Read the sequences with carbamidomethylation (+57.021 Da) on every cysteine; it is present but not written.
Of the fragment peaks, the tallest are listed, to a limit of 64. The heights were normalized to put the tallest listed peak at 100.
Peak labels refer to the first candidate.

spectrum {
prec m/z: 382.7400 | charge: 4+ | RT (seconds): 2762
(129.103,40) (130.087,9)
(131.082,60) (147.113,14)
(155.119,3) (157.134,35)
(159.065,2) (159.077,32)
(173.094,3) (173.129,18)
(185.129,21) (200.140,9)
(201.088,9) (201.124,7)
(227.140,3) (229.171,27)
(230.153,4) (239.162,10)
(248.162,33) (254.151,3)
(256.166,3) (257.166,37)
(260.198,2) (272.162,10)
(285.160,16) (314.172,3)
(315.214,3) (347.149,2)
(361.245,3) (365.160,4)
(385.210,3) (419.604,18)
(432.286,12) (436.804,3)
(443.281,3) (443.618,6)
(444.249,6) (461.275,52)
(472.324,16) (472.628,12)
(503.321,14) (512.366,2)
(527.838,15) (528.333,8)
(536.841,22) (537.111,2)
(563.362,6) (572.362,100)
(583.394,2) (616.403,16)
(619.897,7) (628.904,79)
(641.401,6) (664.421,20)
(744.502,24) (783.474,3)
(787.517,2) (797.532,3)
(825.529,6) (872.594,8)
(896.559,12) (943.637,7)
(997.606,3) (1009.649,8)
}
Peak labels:
mz,ion
147.113,y1
248.162,y2
361.245,y3
432.286,y4
503.321,y5
616.403,y6
744.502,y7
872.594,y8
436.804,y8 2+
943.637,y9
472.324,y9 2+
315.214,y9 3+
536.841,y10 2+
572.362,y11 2+
628.904,y12 2+
419.604,y12 3+
664.421,y13 2+
443.281,y13 3+
201.124,b2
272.162,b3
129.103,y1-H2O
130.087,y1-NH3
230.153,y2-H2O
527.838,y10-H2O 2+
528.333,y10-NH3 2+
563.362,y11-H2O 2+
619.897,y12-H2O 2+
254.151,b3-H2O
173.129,a2
131.082,int SA-CO
157.134,int AL-CO
159.077,int SA
173.094,int AE-CO
185.129,int AL
200.140,int AK
201.088,int AE
256.166,int ALA
314.172,int LAE
385.210,int ALAE
Best candidate: LSALAEAKKLAAITK - fairly confident
Molecular formula: C69H126N18O20
Calculated mass: 1526.9396 Da
Precursor error: -5.7 ppm
Explained intensity: 75%
Source protein: Protein MCM10 homolog (MCM10, Q7L590)
Neutral mass: 1526.931 Da
Order not shown by the fragments: L1-S2

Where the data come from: The sample comes from Homo sapiens. Proteins were proteolysed with trypsin. The experiment used HCD for fragmentation.